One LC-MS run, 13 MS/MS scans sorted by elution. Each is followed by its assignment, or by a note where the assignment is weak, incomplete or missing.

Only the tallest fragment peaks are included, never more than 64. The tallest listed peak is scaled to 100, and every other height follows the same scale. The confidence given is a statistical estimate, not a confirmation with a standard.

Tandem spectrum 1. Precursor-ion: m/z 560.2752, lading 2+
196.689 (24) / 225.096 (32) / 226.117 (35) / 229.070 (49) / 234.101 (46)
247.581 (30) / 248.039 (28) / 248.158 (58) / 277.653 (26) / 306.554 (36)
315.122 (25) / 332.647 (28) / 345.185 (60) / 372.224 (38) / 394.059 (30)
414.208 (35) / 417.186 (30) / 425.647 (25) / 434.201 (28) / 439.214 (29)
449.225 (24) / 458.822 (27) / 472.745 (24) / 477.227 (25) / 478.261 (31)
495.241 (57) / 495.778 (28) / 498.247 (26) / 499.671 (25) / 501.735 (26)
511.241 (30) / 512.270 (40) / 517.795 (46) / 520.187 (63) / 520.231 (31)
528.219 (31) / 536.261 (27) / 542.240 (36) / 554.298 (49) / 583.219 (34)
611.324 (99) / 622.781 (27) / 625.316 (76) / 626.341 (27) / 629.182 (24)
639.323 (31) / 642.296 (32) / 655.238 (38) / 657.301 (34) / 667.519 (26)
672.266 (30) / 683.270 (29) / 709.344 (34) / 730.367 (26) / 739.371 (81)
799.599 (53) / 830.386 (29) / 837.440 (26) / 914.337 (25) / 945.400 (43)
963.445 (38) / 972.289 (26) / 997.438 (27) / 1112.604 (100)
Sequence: VGSHNFETTK
ID confidence: confident, 98%
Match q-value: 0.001 | Observed mass: 1118.536 Da
Assigned peaks: 226.117 = b_3-18 | 248.158 = y_2 | 477.227 = b_5-18 | 501.735 = y_9-18^2+ | 625.316 = y_5 | 642.296 = b_6 | 739.371 = y_6 | 963.445 = y_8

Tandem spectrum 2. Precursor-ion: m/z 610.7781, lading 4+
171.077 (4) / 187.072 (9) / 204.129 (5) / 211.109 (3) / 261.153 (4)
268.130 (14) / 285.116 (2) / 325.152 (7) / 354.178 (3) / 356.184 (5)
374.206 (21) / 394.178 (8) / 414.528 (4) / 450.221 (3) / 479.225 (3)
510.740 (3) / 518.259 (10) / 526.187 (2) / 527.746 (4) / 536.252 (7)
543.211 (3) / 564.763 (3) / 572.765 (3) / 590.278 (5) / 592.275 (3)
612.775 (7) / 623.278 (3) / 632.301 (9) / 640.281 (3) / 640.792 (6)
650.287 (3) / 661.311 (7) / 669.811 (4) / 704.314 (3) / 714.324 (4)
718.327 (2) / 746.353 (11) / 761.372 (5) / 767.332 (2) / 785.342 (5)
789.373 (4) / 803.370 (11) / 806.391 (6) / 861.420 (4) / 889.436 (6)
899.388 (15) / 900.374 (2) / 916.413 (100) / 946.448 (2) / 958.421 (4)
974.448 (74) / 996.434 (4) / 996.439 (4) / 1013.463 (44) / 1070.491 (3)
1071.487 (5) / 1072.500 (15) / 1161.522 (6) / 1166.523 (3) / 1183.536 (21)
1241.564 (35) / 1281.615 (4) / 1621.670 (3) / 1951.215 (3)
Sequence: GEP(+15.99)GPQGHAGAQGPP(+15.99)GPP(+15.99)GNNGSP(+15.99)GGK
ID confidence: unlikely, 20%
Other possibilities: GEPGPQGHAGAQGP(+15.99)P(+15.99)GPP(+15.99)GNNGSP(+15.99)GGK [unlikely, 15%]
Too few site-determining ions to place the modification firmly.
Observed mass: 2439.083 Da
Assigned peaks (best match): 171.077 = internal P(+15.99)G | 187.072 = b_2 | 211.109 = internal PP(+15.99) | 261.153 = y_3 | 268.130 = internal P(+15.99)GP | 325.152 = internal GPP(+15.99)G | 354.178 = internal AQGP | 374.206 = y_4 | 518.259 = y_6 | 592.275 = y_13^2+ | 632.301 = y_7 | 640.792 = y_14^2+ | 714.324 = b_16^2+ | 746.353 = y_8 | 785.342 = y_9-18 | 803.370 = y_9 | 899.388 = y_10-17 | 916.413 = y_10 | 996.439 = y_11-17 | 1013.463 = y_11 | 1070.491 = y_12 | 1166.523 = y_13-17 | 1183.536 = y_13

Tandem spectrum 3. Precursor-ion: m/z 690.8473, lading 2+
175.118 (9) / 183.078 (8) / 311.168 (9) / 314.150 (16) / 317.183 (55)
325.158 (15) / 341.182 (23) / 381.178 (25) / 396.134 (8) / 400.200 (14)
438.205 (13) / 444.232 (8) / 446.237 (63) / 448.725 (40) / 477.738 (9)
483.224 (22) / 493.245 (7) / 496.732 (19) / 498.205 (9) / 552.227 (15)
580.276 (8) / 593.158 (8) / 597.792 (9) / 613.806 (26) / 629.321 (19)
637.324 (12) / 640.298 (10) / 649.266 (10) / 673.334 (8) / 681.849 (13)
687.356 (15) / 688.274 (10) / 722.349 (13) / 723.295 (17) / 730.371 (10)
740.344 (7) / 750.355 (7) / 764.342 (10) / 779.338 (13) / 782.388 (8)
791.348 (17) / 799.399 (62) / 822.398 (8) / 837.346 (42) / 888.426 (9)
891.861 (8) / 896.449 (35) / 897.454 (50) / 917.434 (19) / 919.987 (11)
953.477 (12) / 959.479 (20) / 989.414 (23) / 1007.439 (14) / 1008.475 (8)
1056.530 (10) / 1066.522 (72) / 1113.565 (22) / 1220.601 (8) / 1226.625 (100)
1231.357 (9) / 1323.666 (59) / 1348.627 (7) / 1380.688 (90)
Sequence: GPP(+15.99)GPAGTNGIP(+15.99)GTR
ID confidence: likely, 70%
Observed mass: 1379.680 Da
Assigned peaks: 175.118 = y_1 | 341.182 = internal GIP(+15.99)G | 446.237 = y_4 | 493.245 = b_6 | 613.806 = y_13^2+ | 681.849 = parent-18^2+ | 730.371 = y_7 | 917.434 = b_11-18 | 959.479 = y_10 | 1056.530 = y_11 | 1113.565 = y_12 | 1226.625 = y_13 | 1323.666 = y_14 | 1380.688 = parent

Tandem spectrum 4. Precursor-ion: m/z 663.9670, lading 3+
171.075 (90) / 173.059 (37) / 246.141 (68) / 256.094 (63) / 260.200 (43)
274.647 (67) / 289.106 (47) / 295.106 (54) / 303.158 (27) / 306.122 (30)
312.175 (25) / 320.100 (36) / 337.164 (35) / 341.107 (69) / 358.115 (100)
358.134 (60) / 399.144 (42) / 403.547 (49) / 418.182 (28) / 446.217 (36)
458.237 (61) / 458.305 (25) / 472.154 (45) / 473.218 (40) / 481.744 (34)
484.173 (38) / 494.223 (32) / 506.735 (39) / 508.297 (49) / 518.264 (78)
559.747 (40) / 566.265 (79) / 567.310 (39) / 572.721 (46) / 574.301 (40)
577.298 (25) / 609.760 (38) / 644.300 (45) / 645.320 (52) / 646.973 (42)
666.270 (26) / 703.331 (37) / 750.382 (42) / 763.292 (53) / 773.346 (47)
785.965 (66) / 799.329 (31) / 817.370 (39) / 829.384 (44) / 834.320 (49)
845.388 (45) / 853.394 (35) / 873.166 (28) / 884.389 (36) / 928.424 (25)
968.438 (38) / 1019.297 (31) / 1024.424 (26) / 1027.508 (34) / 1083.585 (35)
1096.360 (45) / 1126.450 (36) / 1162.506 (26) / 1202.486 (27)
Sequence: GDQGPMGHQGPVGQEGEPGR
ID confidence: possible, 60%
Observed mass: 1988.879 Da
Assigned peaks: 173.059 = b_2 | 341.107 = b_4-17 | 358.134 = b_4 | 458.237 = y_4 | 609.760 = b_13^2+ | 644.300 = y_6 | 763.292 = b_8-17 | 829.384 = y_8 | 845.388 = y_17^2+

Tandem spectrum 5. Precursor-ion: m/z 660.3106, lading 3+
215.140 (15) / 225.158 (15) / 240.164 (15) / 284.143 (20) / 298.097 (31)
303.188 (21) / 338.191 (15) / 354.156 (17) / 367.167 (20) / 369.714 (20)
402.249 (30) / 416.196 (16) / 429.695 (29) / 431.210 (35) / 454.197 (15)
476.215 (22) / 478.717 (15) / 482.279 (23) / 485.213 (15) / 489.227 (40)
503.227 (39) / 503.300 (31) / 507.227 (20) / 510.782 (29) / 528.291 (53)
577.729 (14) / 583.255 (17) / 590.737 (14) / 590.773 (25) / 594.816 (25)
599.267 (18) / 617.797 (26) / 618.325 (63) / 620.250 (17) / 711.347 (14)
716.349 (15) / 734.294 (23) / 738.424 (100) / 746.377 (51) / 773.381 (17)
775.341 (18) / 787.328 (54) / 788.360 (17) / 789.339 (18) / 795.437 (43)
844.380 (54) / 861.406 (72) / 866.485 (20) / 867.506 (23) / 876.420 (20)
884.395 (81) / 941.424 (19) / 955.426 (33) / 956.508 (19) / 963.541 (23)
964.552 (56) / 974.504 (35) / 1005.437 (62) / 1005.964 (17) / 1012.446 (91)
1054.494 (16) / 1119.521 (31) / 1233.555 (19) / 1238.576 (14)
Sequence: ATM(+15.99)RPDSTEIDQDTINR
ID confidence: possible, 55%
Other possibilities: ATMRP(+15.99)DSTEIDQDTINR [unlikely, 35%]
Too few site-determining ions to place the modification firmly.
Observed mass: 1977.910 Da
Assigned peaks (best match): 402.249 = y_3 | 429.695 = b_8-18^2+ | 431.210 = y_7^2+ | 503.227 = b_9^2+ | 503.300 = y_4 | 618.325 = y_5 | 711.347 = b_7-64 | 746.377 = y_6 | 775.341 = b_7 | 789.339 = b_14^2+ | 844.380 = y_7-17 | 861.406 = y_7 | 974.504 = y_8 | 1005.437 = b_9 | 1233.555 = b_11

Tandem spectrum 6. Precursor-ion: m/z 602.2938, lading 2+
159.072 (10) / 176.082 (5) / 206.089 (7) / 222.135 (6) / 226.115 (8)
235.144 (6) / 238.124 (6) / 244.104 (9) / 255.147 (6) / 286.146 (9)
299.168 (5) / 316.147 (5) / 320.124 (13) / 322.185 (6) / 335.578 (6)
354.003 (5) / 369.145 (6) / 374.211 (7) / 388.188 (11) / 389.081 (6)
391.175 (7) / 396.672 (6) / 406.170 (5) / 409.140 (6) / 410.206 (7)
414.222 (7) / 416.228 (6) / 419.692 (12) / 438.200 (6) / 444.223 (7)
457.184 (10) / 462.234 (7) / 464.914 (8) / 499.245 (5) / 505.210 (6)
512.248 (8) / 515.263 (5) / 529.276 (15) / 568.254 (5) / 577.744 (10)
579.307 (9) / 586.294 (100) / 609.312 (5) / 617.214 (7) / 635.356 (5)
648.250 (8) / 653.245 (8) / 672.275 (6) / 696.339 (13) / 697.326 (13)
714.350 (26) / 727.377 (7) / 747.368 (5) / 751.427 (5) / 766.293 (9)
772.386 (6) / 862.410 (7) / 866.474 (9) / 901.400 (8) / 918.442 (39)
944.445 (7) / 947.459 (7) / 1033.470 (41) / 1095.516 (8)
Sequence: GLDGFQGP(+15.99)SGPR
ID confidence: likely, 65%
Other possibilities: GLDGFQGPSGP(+15.99)R [unlikely, 5%]
Too few site-determining ions to place the modification firmly.
Observed mass: 1202.573 Da
Assigned peaks (best match): 255.147 = y_2-17 | 320.124 = internal DGF | 416.228 = y_4 | 512.248 = y_5-17 | 529.276 = y_5 | 586.294 = y_6 | 696.339 = y_7-18 | 697.326 = y_7-17 | 714.350 = y_7 | 918.442 = y_9 | 1033.470 = y_10

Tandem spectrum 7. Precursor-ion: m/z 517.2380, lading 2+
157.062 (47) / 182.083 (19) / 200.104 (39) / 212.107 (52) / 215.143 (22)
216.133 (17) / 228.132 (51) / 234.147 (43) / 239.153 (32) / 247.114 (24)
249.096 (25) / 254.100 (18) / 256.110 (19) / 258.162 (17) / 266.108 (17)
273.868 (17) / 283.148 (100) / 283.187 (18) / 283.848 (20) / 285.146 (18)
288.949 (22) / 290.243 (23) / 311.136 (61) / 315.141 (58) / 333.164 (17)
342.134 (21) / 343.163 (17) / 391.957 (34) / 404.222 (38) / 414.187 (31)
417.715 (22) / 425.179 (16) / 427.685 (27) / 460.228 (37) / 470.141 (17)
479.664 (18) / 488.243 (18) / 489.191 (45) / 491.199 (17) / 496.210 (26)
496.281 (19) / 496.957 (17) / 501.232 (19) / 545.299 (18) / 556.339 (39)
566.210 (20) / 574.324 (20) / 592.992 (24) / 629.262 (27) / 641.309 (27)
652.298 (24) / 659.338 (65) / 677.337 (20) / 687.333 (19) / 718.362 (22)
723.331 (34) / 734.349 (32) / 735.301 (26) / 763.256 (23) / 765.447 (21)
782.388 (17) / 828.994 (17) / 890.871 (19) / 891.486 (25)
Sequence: YFNIDM(+15.99)SK
ID confidence: unlikely, 35%
Observed mass: 1032.461 Da
Assigned peaks: 216.133 = y_2-18 | 234.147 = y_2 | 283.148 = a_2 | 311.136 = b_2 | 425.179 = b_3 | 496.210 = y_4 | 659.338 = y_6-64 | 723.331 = y_6

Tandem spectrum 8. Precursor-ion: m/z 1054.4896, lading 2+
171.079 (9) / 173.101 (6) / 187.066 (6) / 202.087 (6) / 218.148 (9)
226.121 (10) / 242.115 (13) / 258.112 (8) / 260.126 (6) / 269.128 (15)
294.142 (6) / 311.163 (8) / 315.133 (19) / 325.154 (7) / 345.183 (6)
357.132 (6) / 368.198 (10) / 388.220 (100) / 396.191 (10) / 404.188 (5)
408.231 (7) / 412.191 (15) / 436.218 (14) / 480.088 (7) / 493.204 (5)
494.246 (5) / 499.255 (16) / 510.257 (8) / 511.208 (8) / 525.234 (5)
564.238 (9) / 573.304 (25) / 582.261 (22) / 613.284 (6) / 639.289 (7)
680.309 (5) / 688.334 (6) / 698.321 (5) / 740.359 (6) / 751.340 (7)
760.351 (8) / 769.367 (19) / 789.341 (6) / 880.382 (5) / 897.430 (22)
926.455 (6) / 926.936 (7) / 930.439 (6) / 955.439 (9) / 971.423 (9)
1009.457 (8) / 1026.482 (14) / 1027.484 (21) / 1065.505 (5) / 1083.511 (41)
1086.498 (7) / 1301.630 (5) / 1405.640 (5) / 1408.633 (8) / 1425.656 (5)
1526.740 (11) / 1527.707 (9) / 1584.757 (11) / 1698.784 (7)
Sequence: GEAGPP(+15.99)GPAGFAGPP(+15.99)GADGQP(+15.99)GAK
ID confidence: unlikely, 35%
Observed mass: 2106.965 Da
Assigned peaks: 171.079 = internal P(+15.99)G | 218.148 = y_2 | 226.121 = internal AGP | 242.115 = internal QP(+15.99) | 258.112 = b_3 | 315.133 = b_4 | 325.154 = internal GPP(+15.99)G | 388.220 = y_4 | 396.191 = internal P(+15.99)GPAG | 412.191 = b_5 | 499.255 = y_5-17 | 525.234 = b_6 | 564.238 = b_7-18 | 573.304 = y_6 | 582.261 = b_7 | 688.334 = y_7 | 789.341 = b_10-18 | 897.430 = y_20^2+ | 1009.457 = y_11-17 | 1026.482 = y_11 | 1065.505 = y_12-18 | 1083.511 = y_12 | 1301.630 = y_14 | 1526.740 = y_17

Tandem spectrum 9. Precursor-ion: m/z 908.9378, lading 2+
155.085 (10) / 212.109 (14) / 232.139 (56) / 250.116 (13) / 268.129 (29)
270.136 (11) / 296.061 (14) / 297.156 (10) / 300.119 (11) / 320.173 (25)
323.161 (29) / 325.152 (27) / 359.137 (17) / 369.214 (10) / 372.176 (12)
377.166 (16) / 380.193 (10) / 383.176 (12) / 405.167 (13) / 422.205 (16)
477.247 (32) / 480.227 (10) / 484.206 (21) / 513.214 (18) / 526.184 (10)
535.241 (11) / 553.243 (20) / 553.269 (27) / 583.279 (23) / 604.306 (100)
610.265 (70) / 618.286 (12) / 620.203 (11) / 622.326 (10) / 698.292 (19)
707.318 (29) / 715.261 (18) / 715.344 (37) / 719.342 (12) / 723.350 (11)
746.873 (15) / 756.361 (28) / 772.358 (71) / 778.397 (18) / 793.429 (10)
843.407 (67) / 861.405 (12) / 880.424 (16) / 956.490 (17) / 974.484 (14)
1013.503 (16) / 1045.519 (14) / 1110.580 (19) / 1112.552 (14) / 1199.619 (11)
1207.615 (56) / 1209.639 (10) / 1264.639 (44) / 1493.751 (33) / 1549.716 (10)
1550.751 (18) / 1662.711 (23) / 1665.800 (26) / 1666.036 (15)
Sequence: GPP(+15.99)GPMGPPGLAGPP(+15.99)GESGR
ID confidence: likely, 75%
Observed mass: 1815.861 Da
Assigned peaks: 232.139 = y_2 | 250.116 = b_3-18 | 268.129 = b_3 | 297.156 = a_4 | 300.119 = internal P(+15.99)GE | 325.152 = b_4 | 383.176 = internal PMGP | 422.205 = b_5 | 480.227 = internal PMGPP | 484.206 = internal PP(+15.99)GES | 535.241 = b_6-18 | 553.243 = b_6 | 604.306 = y_13^2+ | 610.265 = b_7 | 618.286 = y_6 | 707.318 = b_8 | 715.344 = y_7 | 746.873 = y_16^2+ | 772.358 = y_8 | 843.407 = y_9 | 861.405 = b_10 | 880.424 = y_19^2+ | 956.490 = y_10 | 974.484 = b_11 | 1013.503 = y_11 | 1045.519 = b_12 | 1207.615 = y_13 | 1264.639 = y_14 | 1549.716 = y_17

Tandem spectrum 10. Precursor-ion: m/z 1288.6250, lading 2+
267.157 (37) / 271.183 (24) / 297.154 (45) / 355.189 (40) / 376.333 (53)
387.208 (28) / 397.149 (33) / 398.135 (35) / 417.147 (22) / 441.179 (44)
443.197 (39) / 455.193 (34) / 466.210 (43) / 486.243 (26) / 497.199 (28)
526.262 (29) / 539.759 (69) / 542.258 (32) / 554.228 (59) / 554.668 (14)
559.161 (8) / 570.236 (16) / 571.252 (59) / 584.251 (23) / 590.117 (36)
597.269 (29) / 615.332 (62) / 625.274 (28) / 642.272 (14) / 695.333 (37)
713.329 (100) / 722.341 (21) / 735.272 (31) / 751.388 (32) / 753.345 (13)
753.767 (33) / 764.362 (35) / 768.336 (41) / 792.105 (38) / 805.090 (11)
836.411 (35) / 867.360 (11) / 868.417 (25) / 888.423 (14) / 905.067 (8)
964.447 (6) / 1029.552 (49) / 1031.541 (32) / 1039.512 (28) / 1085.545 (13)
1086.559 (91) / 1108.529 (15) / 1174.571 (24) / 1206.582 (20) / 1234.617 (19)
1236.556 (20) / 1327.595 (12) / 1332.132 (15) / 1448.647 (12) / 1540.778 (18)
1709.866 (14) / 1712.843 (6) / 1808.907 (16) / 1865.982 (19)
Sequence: GNDGAVGAAGPP(+15.99)GPTGPTGPP(+15.99)GFP(+15.99)GAVGAK
ID confidence: unlikely, 30%
Observed mass: 2575.235 Da
Assigned peaks: 397.149 = b_5-18 | 398.135 = b_5-17 | 497.199 = b_6-17 | 554.228 = b_7-17 | 571.252 = b_7 | 625.274 = b_8-17 | 642.272 = b_8 | 713.329 = b_9 | 1029.552 = y_11 | 1086.559 = y_12 | 1709.866 = y_19

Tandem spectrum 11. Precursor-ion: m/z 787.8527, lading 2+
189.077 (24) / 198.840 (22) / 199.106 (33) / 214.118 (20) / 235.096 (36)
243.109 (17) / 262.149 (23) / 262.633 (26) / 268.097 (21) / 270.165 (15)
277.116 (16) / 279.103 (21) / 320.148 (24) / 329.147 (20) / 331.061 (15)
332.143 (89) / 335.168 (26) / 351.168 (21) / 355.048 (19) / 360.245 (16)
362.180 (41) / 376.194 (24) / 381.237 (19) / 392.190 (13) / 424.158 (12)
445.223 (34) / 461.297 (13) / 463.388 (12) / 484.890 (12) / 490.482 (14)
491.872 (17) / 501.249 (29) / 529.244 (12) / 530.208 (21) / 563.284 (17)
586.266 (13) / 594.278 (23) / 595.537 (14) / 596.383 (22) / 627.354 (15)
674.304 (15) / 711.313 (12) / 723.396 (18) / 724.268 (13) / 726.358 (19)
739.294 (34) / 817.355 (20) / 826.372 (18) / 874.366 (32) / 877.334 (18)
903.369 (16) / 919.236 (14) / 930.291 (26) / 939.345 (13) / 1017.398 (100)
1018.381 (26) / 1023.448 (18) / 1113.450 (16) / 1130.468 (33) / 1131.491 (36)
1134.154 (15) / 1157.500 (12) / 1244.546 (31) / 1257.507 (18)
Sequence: DYLHGDNSDIIPTD
ID confidence: confident, 99%
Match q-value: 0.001 | Observed mass: 1573.691 Da
Assigned peaks: 235.096 = y_2 | 279.103 = b_2 | 332.143 = y_3 | 392.190 = b_3 | 424.158 = internal HGDN | 445.223 = y_4 | 501.249 = a_4 | 529.244 = b_4 | 586.266 = b_5 | 1017.398 = b_9 | 1113.450 = b_10-17 | 1130.468 = b_10

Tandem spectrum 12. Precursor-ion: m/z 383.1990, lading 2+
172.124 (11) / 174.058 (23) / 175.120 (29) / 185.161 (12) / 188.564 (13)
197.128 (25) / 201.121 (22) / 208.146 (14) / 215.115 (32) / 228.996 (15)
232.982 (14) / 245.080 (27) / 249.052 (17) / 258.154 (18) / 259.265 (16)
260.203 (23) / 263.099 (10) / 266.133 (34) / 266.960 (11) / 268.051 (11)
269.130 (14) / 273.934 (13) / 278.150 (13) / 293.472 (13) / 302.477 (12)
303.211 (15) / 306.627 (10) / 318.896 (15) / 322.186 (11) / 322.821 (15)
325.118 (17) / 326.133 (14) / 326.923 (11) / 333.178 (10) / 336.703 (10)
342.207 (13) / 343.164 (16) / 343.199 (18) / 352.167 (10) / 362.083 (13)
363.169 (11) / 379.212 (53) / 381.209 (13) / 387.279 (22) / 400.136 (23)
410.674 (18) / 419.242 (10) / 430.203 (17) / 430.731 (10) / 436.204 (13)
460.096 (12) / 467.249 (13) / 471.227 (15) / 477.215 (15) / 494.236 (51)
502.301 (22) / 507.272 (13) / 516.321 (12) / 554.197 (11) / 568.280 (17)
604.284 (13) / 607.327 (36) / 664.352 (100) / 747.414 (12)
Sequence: TGLDGFR
ID confidence: confident, 99%
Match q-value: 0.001 | Observed mass: 764.383 Da
Assigned peaks: 175.120 = y_1 | 322.186 = y_2 | 343.164 = internal GLDG | 379.212 = y_3 | 477.215 = y_4-17 | 494.236 = y_4 | 607.327 = y_5 | 664.352 = y_6

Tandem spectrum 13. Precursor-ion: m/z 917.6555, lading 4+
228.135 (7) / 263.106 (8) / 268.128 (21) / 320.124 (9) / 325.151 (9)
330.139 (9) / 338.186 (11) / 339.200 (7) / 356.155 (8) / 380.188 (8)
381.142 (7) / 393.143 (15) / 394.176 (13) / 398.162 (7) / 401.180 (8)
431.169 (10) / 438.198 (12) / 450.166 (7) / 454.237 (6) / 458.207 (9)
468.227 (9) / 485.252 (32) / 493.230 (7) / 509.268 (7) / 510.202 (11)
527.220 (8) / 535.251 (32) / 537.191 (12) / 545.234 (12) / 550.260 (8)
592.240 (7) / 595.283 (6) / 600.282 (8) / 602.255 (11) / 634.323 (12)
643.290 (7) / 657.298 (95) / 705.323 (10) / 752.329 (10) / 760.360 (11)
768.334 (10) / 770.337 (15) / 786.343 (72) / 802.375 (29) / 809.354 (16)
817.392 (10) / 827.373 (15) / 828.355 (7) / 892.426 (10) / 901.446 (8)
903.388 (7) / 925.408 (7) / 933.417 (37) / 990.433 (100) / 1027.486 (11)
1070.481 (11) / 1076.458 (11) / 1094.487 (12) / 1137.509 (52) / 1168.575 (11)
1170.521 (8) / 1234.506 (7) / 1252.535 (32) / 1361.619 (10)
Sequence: GSQGSQGPAGPP(+15.99)GPP(+15.99)GPP(+15.99)GPP(+15.99)GVSGGGYDFGFEGDFYR
ID confidence: unlikely, 25%
Observed mass: 3666.593 Da
Assigned peaks: 263.106 = internal DF | 268.128 = internal GPP(+15.99) | 320.124 = internal DFG | 325.151 = internal GPP(+15.99)G | 330.139 = b_4 | 338.186 = y_2 | 393.143 = internal GGYD | 401.180 = internal QGSQ | 438.198 = internal P(+15.99)GPP(+15.99)G | 458.207 = y_7-18^2+ | 468.227 = y_3-17 | 485.252 = y_3 | 527.220 = b_6-18 | 535.251 = internal PP(+15.99)GPP(+15.99)G | 545.234 = b_6 | 600.282 = y_4 | 602.255 = b_7 | 657.298 = y_5 | 752.329 = b_9-18 | 768.334 = y_6-18 | 770.337 = b_9 | 786.343 = y_6 | 809.354 = b_10-18 | 827.373 = b_10 | 828.355 = y_15-18^2+ | 933.417 = y_7 | 990.433 = y_8 | 1076.458 = b_13-18 | 1094.487 = b_13 | 1137.509 = y_9 | 1234.506 = y_10-18 | 1252.535 = y_10 | 1361.619 = b_16

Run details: The sample was taken from Mus musculus. The study characterizes the matrisome of mouse liver and kidney extracellular matrix scaffolds produced by a perfusion-based whole organ decellularization protocol. Decellularized liver scaffolds (ten, with technical replicates for five) and decellularized kidney pairs (three) were analysed by label-free shotgun proteomics to compare tissue-specific matrisome composition. Decellularized scaffolds extracted with 4% CHAPS tris buffer plus protease inhibitors, urea, FASP on-filter trypsin digestion, ZipTip C18 desalting; nanoLC (2–44% acetonitrile, 90 min) on Impact II ESI-QTOF; label-free quantification. Cleaved with trypsin. Instrument = impact II.